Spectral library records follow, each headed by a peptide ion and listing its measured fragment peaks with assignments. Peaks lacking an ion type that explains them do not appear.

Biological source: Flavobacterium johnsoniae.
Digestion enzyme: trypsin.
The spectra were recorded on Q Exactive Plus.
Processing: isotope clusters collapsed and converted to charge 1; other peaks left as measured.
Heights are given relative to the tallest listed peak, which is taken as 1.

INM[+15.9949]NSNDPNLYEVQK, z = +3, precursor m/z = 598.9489
* 129.101;0.274 "y1-H2O"
* 130.086;0.140 "y1-NH3"
* 136.075;0.311 "imm. Y"
* 147.112;0.367 "y1"
* 212.103;0.506 "internal-PN"
* 228.135;0.397 "b2"
* 257.160;0.183 "y2-H2O"
* 258.145;0.252 "y2-NH3"
* 262.084;0.351 "internal-NM[+15.9949]"
* 275.171;0.383 "y2"
* 374.241;0.242 "y3"
* 487.254;0.211 "y8-NH3++"
* 489.210;0.247 "b4"
* 495.767;0.287 "y8++"
* 503.281;0.635 "y4"
* 666.344;1.000 "y5"
* 779.431;0.433 "y6"
* 788.290;0.249 "b7-NH3"
* 805.311;0.300 "b7"
* 893.475;0.349 "y7"
* 973.505;0.328 "y8-NH3"
* 990.531;0.332 "y8"
Certainty: very high

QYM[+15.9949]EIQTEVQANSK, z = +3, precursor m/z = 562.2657
* 129.102;0.830 "y1-H2O"
* 130.086;0.270 "y1-NH3"
* 136.075;0.588 "imm. Y"
* 147.113;0.637 "y1"
* 234.146;0.388 "y2"
* 348.186;0.336 "y3"
* 419.225;1.000 "y4"
* 422.142;0.319 "b3-NH3"
* 547.282;0.565 "y5"
* 550.193;0.294 "b4-H2O"
* 551.176;0.366 "b4-NH3"
* 568.201;0.490 "b4"
* 646.351;0.815 "y6"
Certainty: very high